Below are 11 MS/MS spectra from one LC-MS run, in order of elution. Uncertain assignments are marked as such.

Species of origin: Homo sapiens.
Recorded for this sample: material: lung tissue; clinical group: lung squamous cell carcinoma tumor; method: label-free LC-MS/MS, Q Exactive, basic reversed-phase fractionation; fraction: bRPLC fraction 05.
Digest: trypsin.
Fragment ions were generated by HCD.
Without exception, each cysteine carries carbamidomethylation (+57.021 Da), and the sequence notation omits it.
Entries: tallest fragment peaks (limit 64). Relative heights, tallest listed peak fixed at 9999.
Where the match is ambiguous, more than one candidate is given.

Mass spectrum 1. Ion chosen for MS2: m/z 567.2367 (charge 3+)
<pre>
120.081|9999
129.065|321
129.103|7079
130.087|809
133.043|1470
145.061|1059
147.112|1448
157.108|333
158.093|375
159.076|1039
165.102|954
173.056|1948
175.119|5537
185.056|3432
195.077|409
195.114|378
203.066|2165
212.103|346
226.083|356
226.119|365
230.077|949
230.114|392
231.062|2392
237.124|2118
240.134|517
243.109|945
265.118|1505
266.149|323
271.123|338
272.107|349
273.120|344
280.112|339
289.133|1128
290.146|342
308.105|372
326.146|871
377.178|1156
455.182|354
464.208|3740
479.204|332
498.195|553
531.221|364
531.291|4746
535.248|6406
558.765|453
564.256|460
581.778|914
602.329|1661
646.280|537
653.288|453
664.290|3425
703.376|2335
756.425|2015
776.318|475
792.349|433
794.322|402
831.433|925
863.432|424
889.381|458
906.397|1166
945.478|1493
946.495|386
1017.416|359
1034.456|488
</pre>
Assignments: y1 (175.119), y2 (290.146), y3 (377.178), y4 (464.208), y5 (535.248), y6 (664.290), y7 (792.349), y8 (906.397), y9 (1034.456), y10++ (581.778), b2 (231.062), b6 (794.322), y1-H2O (157.108), y1-NH3 (158.093), y2-NH3 (273.120), y6-H2O (646.280), y9-NH3 (1017.416), a2 (203.066), AS internal (159.076), QN internal (243.109), FC-CO internal (280.112), CK internal (289.133), FC internal (308.105), immonium F (120.081), immonium C(cam) (133.043)
Putative IDs:
1. DDFCKQNQEASSDR (0.99)
Explained intensity: 51% | Backbone bonds with an ion: 11 of 13

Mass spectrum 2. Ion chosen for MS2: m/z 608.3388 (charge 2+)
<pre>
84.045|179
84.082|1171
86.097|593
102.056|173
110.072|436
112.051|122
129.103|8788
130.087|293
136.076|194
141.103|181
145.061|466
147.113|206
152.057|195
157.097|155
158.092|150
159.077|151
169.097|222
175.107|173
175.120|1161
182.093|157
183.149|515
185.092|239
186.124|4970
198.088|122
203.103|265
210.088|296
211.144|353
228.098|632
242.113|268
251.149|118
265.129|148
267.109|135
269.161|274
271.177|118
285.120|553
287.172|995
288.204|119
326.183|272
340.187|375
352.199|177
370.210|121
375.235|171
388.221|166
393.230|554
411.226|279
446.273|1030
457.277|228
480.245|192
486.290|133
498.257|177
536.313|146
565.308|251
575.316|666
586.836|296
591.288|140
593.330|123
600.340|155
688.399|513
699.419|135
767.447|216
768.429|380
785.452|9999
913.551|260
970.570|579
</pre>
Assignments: y1 (175.120), y2 (288.204), y3 (375.235), y4 (446.273), y5 (575.316), y6 (688.399), y7 (785.452), y7++ (393.230), y8 (913.551), y8++ (457.277), y9 (970.570), y10++ (536.313), b1 (145.061), y1-NH3 (158.092), y2-NH3 (271.177), y7-H2O (767.447), y7-NH3 (768.429), b2-H2O (228.098), b3-H2O (285.120), TG internal (159.077), PI-CO internal (183.149), GK internal (186.124), PI internal (211.144), TGK-H2O internal (269.161), TGK internal (287.172), PIE internal (340.187), PIEA internal (411.226), PIEAS internal (498.257), immonium E-H2O (84.045), immonium K-NH3 (84.082), immonium L/I (86.097), immonium E (102.056)
Putative IDs:
1. [Carbamyl]-TTGKPIEASIR (0.99)
Explained intensity: 65% | Backbone bonds with an ion: 10 of 10 | Species: Homo sapiens

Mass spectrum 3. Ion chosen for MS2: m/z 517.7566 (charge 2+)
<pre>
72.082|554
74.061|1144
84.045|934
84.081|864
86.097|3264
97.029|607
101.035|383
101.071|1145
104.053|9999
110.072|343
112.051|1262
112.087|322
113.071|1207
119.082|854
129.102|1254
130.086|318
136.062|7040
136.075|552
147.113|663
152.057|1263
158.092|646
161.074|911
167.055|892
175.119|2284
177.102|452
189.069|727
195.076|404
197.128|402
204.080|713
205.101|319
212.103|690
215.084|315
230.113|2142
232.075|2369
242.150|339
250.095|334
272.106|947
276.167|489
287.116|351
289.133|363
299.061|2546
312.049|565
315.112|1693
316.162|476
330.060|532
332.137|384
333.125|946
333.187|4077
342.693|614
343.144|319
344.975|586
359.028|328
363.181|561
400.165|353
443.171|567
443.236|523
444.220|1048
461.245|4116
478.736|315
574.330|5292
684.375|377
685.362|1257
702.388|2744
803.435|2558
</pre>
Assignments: y1 (175.119), y2 (276.167), y3 (333.187), y4 (461.245), y5 (574.330), y6 (702.388), y7 (803.435), b1 (101.035), b2 (232.075), b3 (333.125), y1-NH3 (158.092), y3-NH3 (316.162), y4-H2O (443.236), y4-NH3 (444.220), y6-H2O (684.375), y6-NH3 (685.362), y6-H2O++ (342.693), b3-H2O (315.112), b4-H2O (443.171), a2 (204.080), TQ-H2O internal (212.103), TQ internal (230.113), QL internal (242.150), immonium T (74.061), immonium Q-NH3 (84.045), immonium L/I (86.097), immonium Q (101.071), immonium M (104.053), immonium R-NH3 (112.087)
Putative IDs:
1. [Carbamyl]-GMTQLQGTR (0.99)
Explained intensity: 64% | Backbone bonds with an ion: 8 of 8 | Species: Homo sapiens

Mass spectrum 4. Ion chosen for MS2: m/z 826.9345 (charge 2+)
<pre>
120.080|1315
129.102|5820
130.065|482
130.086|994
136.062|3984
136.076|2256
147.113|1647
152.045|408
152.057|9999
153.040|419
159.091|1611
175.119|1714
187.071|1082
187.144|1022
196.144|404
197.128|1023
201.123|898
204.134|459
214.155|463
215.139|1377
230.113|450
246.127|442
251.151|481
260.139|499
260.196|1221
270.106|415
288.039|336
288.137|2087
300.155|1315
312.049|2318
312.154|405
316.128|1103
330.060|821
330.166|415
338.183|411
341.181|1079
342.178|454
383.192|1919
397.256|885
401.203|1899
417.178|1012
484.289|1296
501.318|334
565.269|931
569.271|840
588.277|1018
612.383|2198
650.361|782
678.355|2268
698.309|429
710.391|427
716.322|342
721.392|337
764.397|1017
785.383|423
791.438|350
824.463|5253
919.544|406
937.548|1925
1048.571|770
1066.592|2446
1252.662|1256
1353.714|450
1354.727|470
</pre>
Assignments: y1 (147.113), y2 (260.196), y3 (397.256), y4 (484.289), y5 (612.383), y7 (824.463), y8 (937.548), y9 (1066.592), y10 (1252.662), y11 (1353.714), b2 (187.071), b3 (300.155), b4 (401.203), b6 (716.322), y1-H2O (129.102), y1-NH3 (130.086), y6-NH3 (710.391), y8-H2O (919.544), y9-H2O (1048.571), b4-H2O (383.192), b5-H2O (569.271), b6-H2O (698.309), DIT-H2O internal (312.154), DIT internal (330.166), SHL internal (338.183), PDK internal (341.181), TWE internal (417.178), PDKSH internal (565.269), PDKSHL internal (678.355), immonium W (159.091), y11 isotope (1354.727)
Putative IDs:
1. ADITWELPDKSHLK (0.99)
Explained intensity: 52% | Backbone bonds with an ion: 11 of 13 | Species: Homo sapiens

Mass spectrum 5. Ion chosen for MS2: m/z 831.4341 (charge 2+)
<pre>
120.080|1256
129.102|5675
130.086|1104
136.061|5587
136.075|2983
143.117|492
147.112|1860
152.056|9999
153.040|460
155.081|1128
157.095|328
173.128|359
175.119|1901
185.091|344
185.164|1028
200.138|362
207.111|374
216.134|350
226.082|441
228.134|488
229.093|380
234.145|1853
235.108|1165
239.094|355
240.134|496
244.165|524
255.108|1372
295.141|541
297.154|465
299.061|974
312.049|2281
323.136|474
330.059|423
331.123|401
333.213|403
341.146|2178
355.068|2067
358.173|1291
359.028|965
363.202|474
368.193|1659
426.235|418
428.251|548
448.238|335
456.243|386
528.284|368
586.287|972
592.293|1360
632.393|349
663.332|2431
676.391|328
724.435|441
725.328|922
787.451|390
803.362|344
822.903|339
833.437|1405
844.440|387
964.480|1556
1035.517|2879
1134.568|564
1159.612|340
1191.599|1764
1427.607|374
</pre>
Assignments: y1 (147.112), y2 (234.145), y3 (333.213), y4 (448.238), y6 (592.293), y7 (663.332), y9 (833.437), y10 (964.480), y11 (1035.517), y12 (1134.568), y13 (1191.599), b3 (358.173), b5 (528.284), y1-H2O (129.102), y1-NH3 (130.086), y2-H2O (216.134), b3-NH3 (341.146), GVA internal (228.134), AGSD internal (331.123)
Putative IDs:
1. [Carbamyl]-KADIGVAMGIAGSDVSK (0.98)
Explained intensity: 37% | Backbone bonds with an ion: 12 of 16

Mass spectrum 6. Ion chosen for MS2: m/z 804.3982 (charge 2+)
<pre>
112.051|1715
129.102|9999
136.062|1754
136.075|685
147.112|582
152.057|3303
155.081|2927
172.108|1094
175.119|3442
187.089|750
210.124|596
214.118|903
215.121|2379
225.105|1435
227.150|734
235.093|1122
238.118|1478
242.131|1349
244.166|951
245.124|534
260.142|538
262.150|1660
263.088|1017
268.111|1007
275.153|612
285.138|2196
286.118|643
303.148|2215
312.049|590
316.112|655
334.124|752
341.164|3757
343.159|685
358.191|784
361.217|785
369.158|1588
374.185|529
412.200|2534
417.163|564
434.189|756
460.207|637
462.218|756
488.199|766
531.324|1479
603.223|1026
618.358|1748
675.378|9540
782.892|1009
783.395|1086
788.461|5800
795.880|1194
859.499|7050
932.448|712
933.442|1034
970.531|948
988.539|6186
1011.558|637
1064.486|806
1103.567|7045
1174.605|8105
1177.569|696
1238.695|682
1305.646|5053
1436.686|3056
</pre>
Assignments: y1 (175.119), y2 (262.150), y3 (361.217), y5 (531.324), y6 (618.358), y7 (675.378), y8 (788.461), y9 (859.499), y10 (988.539), y11 (1103.567), y12 (1174.605), y13 (1305.646), y14 (1436.686), b1 (172.108), b2 (303.148), b3 (434.189), y2-NH3 (245.124), y10-H2O (970.531), b2-H2O (285.138), b2-NH3 (286.118), b3-NH3 (417.163), b4-NH3 (488.199), b5-NH3 (603.223), a2 (275.153), precursor-NH3++ (795.880), MM-CO internal (235.093), MM internal (263.088), ADE internal (316.112), MMA internal (334.124)
Putative IDs:
1. [Carbamyl]-KMMADEALGSGLVSR (0.99)
Explained intensity: 60% | Backbone bonds with an ion: 13 of 14 | Species: Homo sapiens

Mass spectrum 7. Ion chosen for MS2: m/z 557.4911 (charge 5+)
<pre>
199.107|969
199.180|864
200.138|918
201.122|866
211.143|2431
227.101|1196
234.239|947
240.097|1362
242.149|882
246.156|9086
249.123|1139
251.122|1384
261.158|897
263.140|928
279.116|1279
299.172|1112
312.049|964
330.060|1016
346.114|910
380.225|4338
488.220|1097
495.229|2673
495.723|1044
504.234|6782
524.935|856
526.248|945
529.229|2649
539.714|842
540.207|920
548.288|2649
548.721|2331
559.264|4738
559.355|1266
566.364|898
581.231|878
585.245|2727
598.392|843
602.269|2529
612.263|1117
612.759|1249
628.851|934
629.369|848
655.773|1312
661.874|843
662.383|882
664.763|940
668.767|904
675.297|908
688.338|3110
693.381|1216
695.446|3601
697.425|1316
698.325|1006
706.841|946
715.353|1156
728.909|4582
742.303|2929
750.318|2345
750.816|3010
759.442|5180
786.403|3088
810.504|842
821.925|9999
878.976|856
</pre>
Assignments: y2 (246.156), y11++ (628.851), y12++ (693.381), y13++ (728.909), y14++ (786.403), y15++ (821.925), y15+++ (548.288), b4 (488.220), b5 (602.269), b6 (715.353), b5-NH3 (585.245), b6-NH3 (698.325), ANL internal (299.172), CAN internal (346.114)
Putative IDs:
1. KQCANLQNAIADAEQRGELALKDAR (0.90)
Explained intensity: 34% | Backbone bonds with an ion: 9 of 24 | Species: Homo sapiens

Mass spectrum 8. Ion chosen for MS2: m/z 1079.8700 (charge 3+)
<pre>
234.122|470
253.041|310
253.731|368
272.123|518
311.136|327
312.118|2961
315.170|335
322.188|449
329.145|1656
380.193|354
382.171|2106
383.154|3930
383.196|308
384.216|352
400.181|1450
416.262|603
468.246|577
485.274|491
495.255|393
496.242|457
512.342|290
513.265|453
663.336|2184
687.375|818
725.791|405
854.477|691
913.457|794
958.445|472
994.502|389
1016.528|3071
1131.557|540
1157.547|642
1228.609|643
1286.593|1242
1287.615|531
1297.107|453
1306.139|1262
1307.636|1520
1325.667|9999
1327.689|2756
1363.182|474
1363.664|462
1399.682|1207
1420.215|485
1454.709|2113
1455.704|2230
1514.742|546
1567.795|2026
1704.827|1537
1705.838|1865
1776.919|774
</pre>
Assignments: y4 (416.262), y7 (687.375), y10 (1016.528), y11 (1131.557), y12 (1228.609), y13 (1325.667), y13++ (663.336), y14 (1454.709), y15 (1567.795), y16 (1704.827), y24++ (1306.139), b3 (329.145), b4 (400.181), b5 (513.265), y13-H2O (1307.636), y24-H2O++ (1297.107), b3-H2O (311.136), b3-NH3 (312.118), b4-H2O (382.171), b4-NH3 (383.154), b5-H2O (495.255), b5-NH3 (496.242), b14-H2O (1514.742), AEA internal (272.123), LAH internal (322.188), HLE internal (380.193), y14 isotope (1455.704), y16 isotope (1705.838)
Putative IDs:
1. QAEAILSNQEYTLAHLEPPDSLEAAEAGIR at M+1 (0.45)
2. QAEAILSN[Deamidated]QEYTLAHLEPPDSLEAAEAGIR (0.30)
3. QAEAILSNQ[Deamidated]EYTLAHLEPPDSLEAAEAGIR (0.15)
Species: Homo sapiens

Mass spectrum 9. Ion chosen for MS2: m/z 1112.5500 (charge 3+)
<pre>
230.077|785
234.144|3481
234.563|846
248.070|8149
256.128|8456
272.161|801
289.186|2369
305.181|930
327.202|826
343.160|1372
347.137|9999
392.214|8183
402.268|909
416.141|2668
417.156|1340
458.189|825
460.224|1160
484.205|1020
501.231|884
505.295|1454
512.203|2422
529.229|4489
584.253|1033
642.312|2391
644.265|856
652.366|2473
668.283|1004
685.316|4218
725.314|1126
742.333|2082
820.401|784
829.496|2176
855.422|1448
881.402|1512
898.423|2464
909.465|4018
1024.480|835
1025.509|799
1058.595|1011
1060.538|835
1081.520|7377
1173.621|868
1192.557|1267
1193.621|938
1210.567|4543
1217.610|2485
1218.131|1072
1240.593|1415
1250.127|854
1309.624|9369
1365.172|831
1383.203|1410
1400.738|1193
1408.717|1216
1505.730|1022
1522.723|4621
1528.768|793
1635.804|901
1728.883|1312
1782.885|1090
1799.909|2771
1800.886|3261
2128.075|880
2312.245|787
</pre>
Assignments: y3 (289.186), y4 (402.268), y10 (1058.595), y11 (1173.621), y13 (1400.738), y14 (1528.768), y16 (1728.883), y17 (1799.909), y20 (2128.075), y22 (2312.245), y26++ (1365.172), b2 (248.070), b3 (347.137), b4 (460.224), y3-NH3 (272.161), y17-NH3 (1782.885), AALA internal (327.202), NLD internal (343.160), NDEG internal (416.141), LDND internal (458.189)
Putative IDs:
1. SCVLFN[Deamidated]CAALASQIAAEQNLDNDEGLKIAAK (0.60)
2. SCVLFNCAALASQIAAEQNLDNDEGLKIAAK at M+1 (0.15)
3. SCVLFNCAALASQ[Deamidated]IAAEQNLDNDEGLKIAAK (0.15)
Species: Homo sapiens

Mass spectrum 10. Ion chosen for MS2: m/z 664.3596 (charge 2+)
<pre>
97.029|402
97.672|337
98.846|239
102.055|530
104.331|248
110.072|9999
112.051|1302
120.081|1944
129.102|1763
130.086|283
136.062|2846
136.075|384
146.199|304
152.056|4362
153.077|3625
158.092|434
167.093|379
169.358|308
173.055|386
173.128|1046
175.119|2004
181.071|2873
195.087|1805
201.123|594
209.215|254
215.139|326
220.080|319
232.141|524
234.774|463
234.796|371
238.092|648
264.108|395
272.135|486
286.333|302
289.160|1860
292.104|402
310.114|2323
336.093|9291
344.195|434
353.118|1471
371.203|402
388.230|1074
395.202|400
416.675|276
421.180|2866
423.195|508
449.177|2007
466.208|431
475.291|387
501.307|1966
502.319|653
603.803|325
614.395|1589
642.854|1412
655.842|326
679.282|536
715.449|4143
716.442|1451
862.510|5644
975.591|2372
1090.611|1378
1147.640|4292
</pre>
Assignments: y1 (175.119), y2 (232.141), y3 (289.160), y4 (388.230), y5 (501.307), y6 (614.395), y7 (715.449), y8 (862.510), y9 (975.591), y10 (1090.611), y11 (1147.640), b1 (181.071), b2 (238.092), b3 (353.118), b4 (466.208), y1-NH3 (158.092), y3-NH3 (272.135), y4-NH3 (371.203), b2-H2O (220.080), a1 (153.077), precursor-NH3++ (655.842), GD internal (173.055), TI internal (215.139), IFTI internal (475.291), immonium H (110.072), immonium F (120.081)
Putative IDs:
1. [Carbamyl]-HGDIFTILVGGR (0.99)
Explained intensity: 55% | Backbone bonds with an ion: 11 of 11 | Species: Homo sapiens

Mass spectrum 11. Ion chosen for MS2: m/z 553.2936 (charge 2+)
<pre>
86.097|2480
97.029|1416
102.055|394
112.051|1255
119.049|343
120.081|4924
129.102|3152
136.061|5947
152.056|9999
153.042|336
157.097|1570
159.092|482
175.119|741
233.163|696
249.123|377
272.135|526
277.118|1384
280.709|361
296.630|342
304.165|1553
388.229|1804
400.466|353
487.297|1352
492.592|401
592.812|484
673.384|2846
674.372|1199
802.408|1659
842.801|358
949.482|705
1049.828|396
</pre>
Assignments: y1 (175.119), y3 (388.229), y4 (487.297), y7 (949.482), b1 (157.097), b2 (304.165), y2-NH3 (272.135), a1 (129.102), FE-CO internal (249.123), FE internal (277.118), immonium L/I (86.097), immonium E (102.055), immonium F (120.081), immonium W (159.092)
Putative IDs:
1. [Carbamyl]-LFEWVVNR (0.99)
Explained intensity: 43% | Backbone bonds with an ion: 5 of 7 | Species: Homo sapiens